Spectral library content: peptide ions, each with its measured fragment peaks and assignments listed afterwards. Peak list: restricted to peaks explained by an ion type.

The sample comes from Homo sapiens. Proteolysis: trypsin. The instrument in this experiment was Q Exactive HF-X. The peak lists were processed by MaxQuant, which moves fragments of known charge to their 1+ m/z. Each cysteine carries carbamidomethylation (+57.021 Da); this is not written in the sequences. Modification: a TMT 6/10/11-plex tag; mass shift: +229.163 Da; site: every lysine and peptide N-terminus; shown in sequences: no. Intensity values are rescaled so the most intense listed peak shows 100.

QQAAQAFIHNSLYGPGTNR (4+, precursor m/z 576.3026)
	101.071,15 Q immonium
	110.072,88 H immonium
	112.087,11 R-NH3 immonium
	120.081,47 F immonium
	136.076,100 Y immonium
	155.082,16 internal-GP
	158.093,11 y1-NH3
	175.120,76 y1
	183.113,4 internal-SL-H2O
	200.104,10 internal-QA
	201.124,10 internal-SL
	212.104,4 internal-GPG
	230.171,62 whole tag
	251.151,6 internal-IH
	252.111,21 internal-HN
	272.136,6 y2-NH3
	321.132,7 internal-HNS-H2O
	330.235,5 a1
	339.142,10 internal-HNS
	347.170,6 internal-QAF
	358.230,24 b1
	390.211,11 y3
	418.210,12 internal-AQAF
	429.222,4 y4-H2O
	447.232,44 y4
	452.226,4 internal-IHNS
	458.296,5 a2
	469.258,4 b2-NH3
	486.289,59 b2
	526.275,6 y5-H2O
	527.259,5 y5-NH3
	529.332,8 a3
	544.286,72 y5
	557.326,59 b3
	583.298,4 y6-H2O
	584.279,6 y6-NH3
	601.306,40 y6
	628.364,27 b4
	669.863,11 b10²⁺
	756.423,24 b5
	764.371,19 y7
	827.461,38 b6
	877.452,8 y8
	964.489,9 y9
	974.529,28 b7
	1078.531,12 y10
	1087.614,19 b8
	1215.593,12 y11
	1224.673,12 b9
	1397.756,8 a11
	1407.737,16 b11-H2O
	1425.749,15 b11
Match confidence: confident, 99%

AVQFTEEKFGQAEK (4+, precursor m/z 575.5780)
	101.071,10 Q immonium
	102.055,10 E immonium
	120.081,59 F immonium
	230.171,100 whole tag
	273.213,5 a1
	301.208,18 b1
	372.282,7 a2
	376.277,37 y1
	400.277,42 b2
	487.309,11 y2-H2O
	500.341,4 a3
	505.318,16 y2
	528.336,39 b3
	616.350,4 internal-EEK
	647.409,4 a4
	675.404,11 b4
	704.416,3 y4
	758.439,3 b5-H2O
	761.437,4 y5
	776.453,6 b5
	908.507,3 y6
	1265.766,5 y7
	1363.804,6 a8
	1373.785,3 b8-H2O
	1391.798,8 b8
	1394.807,6 y8
	1523.854,8 y9
	1624.901,3 y10
Match confidence: confident, 99%

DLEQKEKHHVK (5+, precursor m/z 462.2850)
	101.071,5 Q immonium
	102.055,7 E immonium
	110.071,75 H immonium
	230.171,100 whole tag
	345.198,8 b1
	376.277,54 y1
	458.281,6 b2
	475.345,40 y2
	587.324,6 b3
	612.405,30 y3
	1072.650,3 b5
	1201.685,9 b6
	1530.950,17 a7
	1558.945,25 b7
	1668.011,5 a8
	1696.004,54 b8
Match confidence: confident, 99%

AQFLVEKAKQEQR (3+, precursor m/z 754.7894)
	112.087,1 R-NH3 immonium
	175.119,9 y1
	230.171,24 whole tag
	273.213,4 a1
	286.152,1 y2-NH3
	301.208,6 b1
	303.178,11 y2
	401.272,1 a2
	429.267,5 b2
	548.341,2 a3
	560.280,1 y4
	576.336,4 b3
	689.421,3 b4
	788.489,2 b5
	917.540,4 b6
	988.579,1 y6
	1274.793,2 b7
	1345.835,7 b8
	1474.877,2 y8
	1573.948,3 y9
	1687.032,2 y10
	1703.089,1 b9
	1831.151,2 b10
	1945.139,2 y12-NH3
	1960.190,6 b11
	1962.163,4 y12
	2262.362,100 precursor
Match confidence: confident, 99%

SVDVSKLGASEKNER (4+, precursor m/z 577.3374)
	102.055,5 E immonium
	112.087,10 R-NH3 immonium
	158.093,7 y1-NH3
	175.119,68 y1
	230.171,100 whole tag
	289.208,6 a1
	304.162,6 y2
	317.203,18 b1
	388.276,4 a2
	401.179,5 y3-NH3
	416.272,9 b2
	418.206,4 y3
	531.299,66 b3
	630.364,14 b4
	775.464,21 y4
	1046.665,12 a6
	1074.659,37 b6
	1119.598,25 y8
	1187.744,11 b7
	1232.685,6 y9
	1244.765,13 b8
	1531.881,7 b11
	1676.975,11 y11
	1776.043,59 y12
	1990.140,12 y14
	2003.178,14 b13
Match confidence: confident, 99%